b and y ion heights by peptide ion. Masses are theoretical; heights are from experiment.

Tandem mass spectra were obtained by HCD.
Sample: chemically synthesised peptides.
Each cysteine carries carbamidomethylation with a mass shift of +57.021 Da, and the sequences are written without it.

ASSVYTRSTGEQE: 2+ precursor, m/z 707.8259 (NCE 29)
mass = 148.06 | i = 180 | annotation = y1
mass = 159.08 | i = 130 | annotation = b2
mass = 246.11 | i = 110 | annotation = b3
mass = 276.12 | i = 170 | annotation = y2
mass = 806.36 | i = 120 | annotation = y7
mass = 907.41 | i = 450 | annotation = y8
mass = 953.47 | i = 170 | annotation = b9
mass = 1010.49 | i = 150 | annotation = b10
mass = 1070.47 | i = 999 | annotation = y9
mass = 1139.53 | i = 460 | annotation = b11
mass = 1169.54 | i = 120 | annotation = y10

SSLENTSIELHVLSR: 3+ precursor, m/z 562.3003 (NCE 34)
mass = 175.07 | i = 200 | annotation = b2
mass = 175.12 | i = 210 | annotation = y1
mass = 262.15 | i = 170 | annotation = y2
mass = 288.16 | i = 40 | annotation = b3
mass = 306.18 | i = 140 | annotation = y5++
mass = 362.73 | i = 90 | annotation = y6++
mass = 375.24 | i = 390 | annotation = y3
mass = 417.20 | i = 100 | annotation = b4
mass = 427.25 | i = 90 | annotation = y7++
mass = 474.30 | i = 410 | annotation = y4
mass = 483.79 | i = 130 | annotation = y8++
mass = 527.31 | i = 300 | annotation = y9++
mass = 577.83 | i = 290 | annotation = y10++
mass = 611.36 | i = 769 | annotation = y5
mass = 634.85 | i = 260 | annotation = y11++
mass = 699.37 | i = 220 | annotation = y12++
mass = 724.45 | i = 539 | annotation = y6
mass = 853.49 | i = 999 | annotation = y7
mass = 966.57 | i = 350 | annotation = y8
mass = 1053.61 | i = 410 | annotation = y9
mass = 1154.65 | i = 120 | annotation = y10
mass = 1268.70 | i = 50 | annotation = y11

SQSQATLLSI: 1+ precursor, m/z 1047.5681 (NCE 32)
mass = 216.10 | i = 999 | annotation = b2
mass = 219.13 | i = 60 | annotation = y2
mass = 303.13 | i = 210 | annotation = b3
mass = 332.22 | i = 70 | annotation = y3
mass = 431.19 | i = 210 | annotation = b4
mass = 502.23 | i = 390 | annotation = b5
mass = 546.35 | i = 20 | annotation = y5
mass = 603.27 | i = 230 | annotation = b6
mass = 716.36 | i = 230 | annotation = b7
mass = 829.44 | i = 90 | annotation = b8
mass = 916.47 | i = 30 | annotation = b9

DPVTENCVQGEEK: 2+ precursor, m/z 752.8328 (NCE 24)
mass = 147.11 | i = 80 | annotation = y1
mass = 213.09 | i = 320 | annotation = b2
mass = 276.16 | i = 150 | annotation = y2
mass = 312.16 | i = 629 | annotation = b3
mass = 405.20 | i = 30 | annotation = y3
mass = 413.20 | i = 310 | annotation = b4
mass = 462.22 | i = 380 | annotation = y4
mass = 542.25 | i = 110 | annotation = b5
mass = 546.73 | i = 20 | annotation = y9++
mass = 590.28 | i = 230 | annotation = y5
mass = 597.26 | i = 110 | annotation = y10++
mass = 646.79 | i = 120 | annotation = y11++
mass = 656.29 | i = 80 | annotation = b6
mass = 689.35 | i = 130 | annotation = y6
mass = 695.32 | i = 240 | annotation = y12++
mass = 816.32 | i = 70 | annotation = b7
mass = 849.38 | i = 160 | annotation = y7
mass = 915.39 | i = 80 | annotation = b8
mass = 963.42 | i = 400 | annotation = y8
mass = 1043.45 | i = 100 | annotation = b9
mass = 1092.46 | i = 400 | annotation = y9
mass = 1100.47 | i = 20 | annotation = b10
mass = 1193.51 | i = 999 | annotation = y10
mass = 1229.51 | i = 50 | annotation = b11
mass = 1292.58 | i = 110 | annotation = y11
mass = 1358.55 | i = 30 | annotation = b12

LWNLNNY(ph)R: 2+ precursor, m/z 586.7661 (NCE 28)
mass = 175.12 | i = 30 | annotation = y1
mass = 300.17 | i = 310 | annotation = b2
mass = 380.16 | i = 10 | annotation = y5++
mass = 414.21 | i = 160 | annotation = b3
mass = 418.15 | i = 30 | annotation = y2
mass = 437.18 | i = 20 | annotation = y6++
mass = 527.30 | i = 20 | annotation = b4
mass = 530.22 | i = 80 | annotation = y7++
mass = 532.19 | i = 90 | annotation = y3
mass = 646.23 | i = 360 | annotation = y4
mass = 759.32 | i = 310 | annotation = y5
mass = 873.36 | i = 999 | annotation = y6
mass = 1059.44 | i = 90 | annotation = y7

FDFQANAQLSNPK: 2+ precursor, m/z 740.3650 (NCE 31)
mass = 147.11 | i = 60 | annotation = y1
mass = 244.17 | i = 460 | annotation = y2
mass = 263.10 | i = 589 | annotation = b2
mass = 358.21 | i = 220 | annotation = y3
mass = 410.17 | i = 180 | annotation = b3
mass = 445.24 | i = 330 | annotation = y4
mass = 535.78 | i = 40 | annotation = y10++
mass = 538.23 | i = 100 | annotation = b4
mass = 558.32 | i = 270 | annotation = y5
mass = 686.38 | i = 300 | annotation = y6
mass = 723.31 | i = 30 | annotation = b6
mass = 757.42 | i = 370 | annotation = y7
mass = 794.35 | i = 60 | annotation = b7
mass = 871.46 | i = 669 | annotation = y8
mass = 922.41 | i = 20 | annotation = b8
mass = 942.50 | i = 999 | annotation = y9
mass = 1035.49 | i = 30 | annotation = b9
mass = 1070.56 | i = 250 | annotation = y10
mass = 1217.63 | i = 90 | annotation = y11
mass = 1332.65 | i = 40 | annotation = y12
mass = 1333.62 | i = 20 | annotation = b12

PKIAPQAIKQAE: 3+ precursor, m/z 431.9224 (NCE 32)
mass = 148.06 | i = 869 | annotation = y1
mass = 219.10 | i = 180 | annotation = y2
mass = 226.15 | i = 470 | annotation = b2
mass = 254.17 | i = 110 | annotation = b5++
mass = 294.67 | i = 40 | annotation = y5++
mass = 318.20 | i = 220 | annotation = b6++
mass = 339.24 | i = 340 | annotation = b3
mass = 347.16 | i = 250 | annotation = y3
mass = 353.72 | i = 90 | annotation = b7++
mass = 410.28 | i = 829 | annotation = b4
mass = 442.75 | i = 80 | annotation = y8++
mass = 475.25 | i = 999 | annotation = y4
mass = 507.33 | i = 80 | annotation = b5
mass = 538.33 | i = 200 | annotation = b10++
mass = 573.85 | i = 70 | annotation = b11++
mass = 588.34 | i = 400 | annotation = y5
mass = 598.85 | i = 40 | annotation = y11++
mass = 635.39 | i = 170 | annotation = b6
mass = 659.37 | i = 519 | annotation = y6
mass = 706.42 | i = 270 | annotation = b7
mass = 787.43 | i = 50 | annotation = y7
mass = 819.51 | i = 190 | annotation = b8
mass = 884.48 | i = 50 | annotation = y8
mass = 947.60 | i = 50 | annotation = b9

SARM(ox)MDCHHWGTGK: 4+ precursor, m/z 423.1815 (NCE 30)
mass = 147.11 | i = 699 | annotation = y1
mass = 153.09 | i = 30 | annotation = y3++
mass = 158.09 | i = 150 | annotation = b3++
mass = 159.08 | i = 350 | annotation = b2
mass = 204.13 | i = 599 | annotation = y2
mass = 231.61 | i = 280 | annotation = b4++
mass = 274.64 | i = 50 | annotation = y5++
mass = 274.81 | i = 40 | annotation = y7+++
mass = 305.18 | i = 380 | annotation = y3
mass = 315.18 | i = 460 | annotation = b3
mass = 328.15 | i = 509 | annotation = y8+++
mass = 343.17 | i = 649 | annotation = y6++
mass = 354.64 | i = 100 | annotation = b6++
mass = 362.20 | i = 819 | annotation = y4
mass = 366.49 | i = 40 | annotation = y9+++
mass = 411.70 | i = 460 | annotation = y7++
mass = 443.51 | i = 60 | annotation = b10+++
mass = 462.21 | i = 420 | annotation = b4
mass = 462.51 | i = 70 | annotation = b11+++
mass = 491.72 | i = 809 | annotation = y8++
mass = 496.20 | i = 120 | annotation = b12+++
mass = 503.19 | i = 50 | annotation = b8++
mass = 511.22 | i = 370 | annotation = y12+++
mass = 515.20 | i = 110 | annotation = b13+++
mass = 534.90 | i = 519 | annotation = y13+++
mass = 548.28 | i = 999 | annotation = y5
mass = 571.72 | i = 220 | annotation = b9++
mass = 593.25 | i = 130 | annotation = b5
mass = 614.75 | i = 170 | annotation = y10++
mass = 664.76 | i = 30 | annotation = b10++
mass = 685.34 | i = 609 | annotation = y6
mass = 688.27 | i = 40 | annotation = y11++
mass = 693.27 | i = 110 | annotation = b11++
mass = 708.28 | i = 360 | annotation = b6
mass = 822.40 | i = 100 | annotation = y7
mass = 868.31 | i = 80 | annotation = b7
mass = 1005.37 | i = 160 | annotation = b8

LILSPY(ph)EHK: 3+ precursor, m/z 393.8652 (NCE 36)
mass = 147.11 | i = 350 | annotation = y1
mass = 227.18 | i = 380 | annotation = b2
mass = 284.17 | i = 629 | annotation = y2
mass = 377.15 | i = 869 | annotation = y5++
mass = 413.21 | i = 190 | annotation = y3
mass = 420.67 | i = 210 | annotation = y6++
mass = 656.24 | i = 589 | annotation = y4
mass = 753.30 | i = 999 | annotation = y5
mass = 840.33 | i = 420 | annotation = y6
mass = 953.41 | i = 30 | annotation = y7

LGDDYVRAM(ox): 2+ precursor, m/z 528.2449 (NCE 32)
mass = 166.05 | i = 170 | annotation = y1
mass = 171.11 | i = 270 | annotation = b2
mass = 237.09 | i = 80 | annotation = y2
mass = 286.14 | i = 140 | annotation = b3
mass = 393.19 | i = 280 | annotation = y3
mass = 401.17 | i = 90 | annotation = b4
mass = 492.26 | i = 509 | annotation = y4
mass = 655.32 | i = 430 | annotation = y5
mass = 770.35 | i = 340 | annotation = y6
mass = 819.40 | i = 40 | annotation = b7
mass = 885.38 | i = 380 | annotation = y7
mass = 942.40 | i = 999 | annotation = y8

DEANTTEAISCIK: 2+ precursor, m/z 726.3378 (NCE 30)
mass = 147.11 | i = 200 | annotation = y1
mass = 245.08 | i = 999 | annotation = b2
mass = 260.20 | i = 60 | annotation = y2
mass = 316.11 | i = 330 | annotation = b3
mass = 420.23 | i = 170 | annotation = y3
mass = 430.16 | i = 80 | annotation = b4
mass = 507.26 | i = 689 | annotation = y4
mass = 531.20 | i = 130 | annotation = b5
mass = 620.34 | i = 270 | annotation = y5
mass = 632.25 | i = 20 | annotation = b6
mass = 691.38 | i = 470 | annotation = y6
mass = 820.42 | i = 480 | annotation = y7
mass = 832.33 | i = 30 | annotation = b8
mass = 921.47 | i = 599 | annotation = y8
mass = 1022.52 | i = 400 | annotation = y9
mass = 1136.56 | i = 310 | annotation = y10
mass = 1207.60 | i = 180 | annotation = y11

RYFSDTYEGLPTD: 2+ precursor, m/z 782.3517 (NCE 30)
mass = 235.09 | i = 150 | annotation = y2
mass = 332.15 | i = 999 | annotation = y3
mass = 445.23 | i = 20 | annotation = y4
mass = 531.73 | i = 10 | annotation = b8++
mass = 560.24 | i = 20 | annotation = b9++
mass = 669.30 | i = 70 | annotation = b5
mass = 770.35 | i = 50 | annotation = b6
mass = 933.41 | i = 40 | annotation = b7
mass = 1062.45 | i = 60 | annotation = b8
mass = 1119.47 | i = 230 | annotation = b9
mass = 1232.56 | i = 609 | annotation = b10

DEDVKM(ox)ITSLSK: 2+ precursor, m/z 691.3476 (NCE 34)
mass = 147.11 | i = 390 | annotation = y1
mass = 234.14 | i = 659 | annotation = y2
mass = 245.08 | i = 400 | annotation = b2
mass = 347.23 | i = 120 | annotation = y3
mass = 360.10 | i = 999 | annotation = b3
mass = 434.26 | i = 190 | annotation = y4
mass = 459.17 | i = 180 | annotation = b4
mass = 462.27 | i = 180 | annotation = y8++
mass = 474.72 | i = 30 | annotation = b8++
mass = 511.80 | i = 210 | annotation = y9++
mass = 535.31 | i = 220 | annotation = y5
mass = 569.31 | i = 130 | annotation = y10++
mass = 587.27 | i = 50 | annotation = b5
mass = 633.83 | i = 80 | annotation = y11++
mass = 648.39 | i = 180 | annotation = y6
mass = 734.30 | i = 70 | annotation = b6
mass = 795.43 | i = 240 | annotation = y7
mass = 847.39 | i = 60 | annotation = b7
mass = 923.52 | i = 200 | annotation = y8
mass = 1022.59 | i = 40 | annotation = y9
mass = 1035.47 | i = 60 | annotation = b9
mass = 1137.62 | i = 50 | annotation = y10